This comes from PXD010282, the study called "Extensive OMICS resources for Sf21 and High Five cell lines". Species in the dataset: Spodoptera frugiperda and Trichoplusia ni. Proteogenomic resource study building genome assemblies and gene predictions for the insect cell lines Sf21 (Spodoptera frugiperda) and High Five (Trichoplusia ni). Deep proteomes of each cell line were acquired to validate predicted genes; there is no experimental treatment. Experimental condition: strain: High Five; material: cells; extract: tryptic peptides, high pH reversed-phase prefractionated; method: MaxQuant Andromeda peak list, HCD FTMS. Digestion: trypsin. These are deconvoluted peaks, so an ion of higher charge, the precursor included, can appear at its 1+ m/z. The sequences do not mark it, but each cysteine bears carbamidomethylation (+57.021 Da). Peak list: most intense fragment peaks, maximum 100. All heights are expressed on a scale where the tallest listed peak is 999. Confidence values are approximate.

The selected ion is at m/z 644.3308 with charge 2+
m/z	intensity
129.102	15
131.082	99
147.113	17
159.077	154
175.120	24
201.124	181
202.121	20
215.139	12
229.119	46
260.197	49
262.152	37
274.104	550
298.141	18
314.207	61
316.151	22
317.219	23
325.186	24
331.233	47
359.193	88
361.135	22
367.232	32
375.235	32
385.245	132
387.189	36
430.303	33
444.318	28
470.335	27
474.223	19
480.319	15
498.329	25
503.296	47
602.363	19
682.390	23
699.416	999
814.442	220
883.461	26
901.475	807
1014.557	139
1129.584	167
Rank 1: SADISDPVQLSR, probability 99%
Formula: C53H90N16O21; Precursor error: +0.3 ppm; Share of listed intensity explained: 87%; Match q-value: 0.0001; Residues the ladder does not order: S1-A2
Labelled peaks: 699.416: y6 | 901.475: y8 | 274.104: b3 | 814.442: y7 | 201.124: IS internal | 1129.584: y10 | 159.077: b2 | 1014.557: y9 | 131.082: a2 | 359.193: a4 | 503.296: y4 | 229.119: DI internal | 262.152: y2 | 387.189: b4 | 375.235: y3 | 883.461: y8-H2O | 175.120: y1 | 325.186: PVQ internal | 682.390: y6-NH3 | 316.151: DIS internal | 474.223: b5 | 602.363: y5 | 298.141: DIS-H2O internal